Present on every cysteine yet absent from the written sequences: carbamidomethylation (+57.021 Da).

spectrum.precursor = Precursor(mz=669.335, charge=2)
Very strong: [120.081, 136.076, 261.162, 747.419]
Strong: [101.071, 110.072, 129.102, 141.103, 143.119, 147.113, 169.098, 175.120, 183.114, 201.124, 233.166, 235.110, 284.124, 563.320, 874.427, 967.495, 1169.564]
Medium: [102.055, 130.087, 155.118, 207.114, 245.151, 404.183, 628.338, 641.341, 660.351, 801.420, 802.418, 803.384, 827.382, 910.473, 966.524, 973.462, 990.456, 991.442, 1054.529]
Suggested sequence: PADSGYPAYLGAR [99%]
Modified residues: none; Explained intensity: 36%; Protein match: V-type proton ATPase catalytic subunit A (ATP6V1A, P38606); Taxon: Homo sapiens; Peptide ends: one end was not made by the enzyme
Peak annotations:
ion	m/z
imm Y	136.08
a2	141.10
b2	169.10
y1	175.12
b3	284.12
y7	747.42
y8	910.47
y9	967.50
y10	1054.53
y11	1169.56

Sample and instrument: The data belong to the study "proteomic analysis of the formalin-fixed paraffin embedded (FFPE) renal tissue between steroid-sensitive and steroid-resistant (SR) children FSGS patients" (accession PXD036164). The specimen is from Homo sapiens. Recorded for this sample: material: kidney biopsy, formalin-fixed paraffin-embedded; clinical group: focal segmental glomerulosclerosis (children). Peptides were generated by digestion with trypsin. Fragmentation by HCD; spectra measured on Q Exactive HF.